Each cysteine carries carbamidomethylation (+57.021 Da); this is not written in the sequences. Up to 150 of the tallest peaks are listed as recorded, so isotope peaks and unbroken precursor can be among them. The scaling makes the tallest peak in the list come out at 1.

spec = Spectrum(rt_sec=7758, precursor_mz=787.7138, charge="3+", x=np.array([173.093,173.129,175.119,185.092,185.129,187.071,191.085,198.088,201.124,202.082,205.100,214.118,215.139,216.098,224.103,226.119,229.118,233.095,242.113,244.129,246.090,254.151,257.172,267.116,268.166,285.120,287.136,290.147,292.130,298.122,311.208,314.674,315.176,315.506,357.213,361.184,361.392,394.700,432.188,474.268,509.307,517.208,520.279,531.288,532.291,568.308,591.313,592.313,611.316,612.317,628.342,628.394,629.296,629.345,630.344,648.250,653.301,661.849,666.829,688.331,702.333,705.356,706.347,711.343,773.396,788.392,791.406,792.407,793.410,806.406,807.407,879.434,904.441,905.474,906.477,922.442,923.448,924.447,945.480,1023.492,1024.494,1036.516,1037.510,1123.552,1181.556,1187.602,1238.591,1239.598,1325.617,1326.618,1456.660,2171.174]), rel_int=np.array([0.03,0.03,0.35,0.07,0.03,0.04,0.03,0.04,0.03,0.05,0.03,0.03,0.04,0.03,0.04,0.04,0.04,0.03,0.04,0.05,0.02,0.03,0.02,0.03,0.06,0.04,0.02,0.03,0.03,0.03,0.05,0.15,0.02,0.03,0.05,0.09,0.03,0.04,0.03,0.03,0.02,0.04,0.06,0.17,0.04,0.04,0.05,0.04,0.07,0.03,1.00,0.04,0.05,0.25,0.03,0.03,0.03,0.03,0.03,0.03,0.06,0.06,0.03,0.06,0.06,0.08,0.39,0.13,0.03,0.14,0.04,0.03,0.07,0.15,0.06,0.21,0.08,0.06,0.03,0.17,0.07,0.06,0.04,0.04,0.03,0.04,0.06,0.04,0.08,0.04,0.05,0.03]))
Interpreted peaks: 175.12: y1 +R, 290.15: y2 +D, 361.18: y3 +A, 474.27: y4 +I, 531.29: y5 +G, 628.34: y6 +P, 314.67: y6++, 791.41: y7 +Y, 922.44: y8 +M, 1023.49: y9 +T, 1181.56: y11 +GT, 1238.59: y12 +G, 1325.62: y13 +S, 1456.66: y14 +M, 244.13: b2 +KD, 357.21: b3 +L, 520.28: b4 +Y, 591.31: b5 +A, 705.36: b6 +N, 806.41: b7 +T, 905.47: b8 +V, 1036.52: b9 +M, 1123.55: b10 +S, 611.32: y6-NH3, 773.40: y7-H2O, 904.44: y8-H2O, 226.12: b2-H2O, 688.33: b6-NH3, 394.70: b7-H2O++, 711.34: b14-H2O++, 173.13: int(TV-CO), 185.13: int(IA), 187.07: int(AD), 198.09: int(NT-H2O), 201.12: int(TV), 202.08: int(SGG), 205.10: int(TM-CO), 216.10: int(NT), 229.12: int(DL), 233.10: int(TM), 268.17: int(PGI), 287.14: int(ANT), 315.18: y6++ isotope, 532.29: y5 isotope, 592.31: b5 isotope, 612.32: y6-NH3 isotope, 629.35: y6 isotope, 630.34: y6 2nd isotope, 792.41: y7 isotope, 793.41: y7 2nd isotope, 807.41: b7 isotope, 906.48: b8 isotope, 923.45: y8 isotope, 924.45: y8 2nd isotope, 1024.49: y9 isotope, 1037.51: b9 isotope, 1239.60: y12 isotope, 1326.62: y13 isotope
Proposed peptide: KDLYANTVMSGGTTMYPGIADR
Est. probability: 99%
Also possible: none found
Mods: none | Calculated monoisotopic mass: 2360.1141 Da | Precursor error: +2.3 ppm | Explained intensity: 81% | Backbone bonds with an ion: 19 of 21 | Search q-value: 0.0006 | Residues the ladder does not order: K1-D2, G12-T13

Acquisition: The sample: organism: Pleuromamma xiphias; material: whole body (single copepod); setting: open ocean, subtropical Atlantic, plankton tow. Digestion: trypsin. Note that the data were acquired on Q Exactive with HCD fragmentation.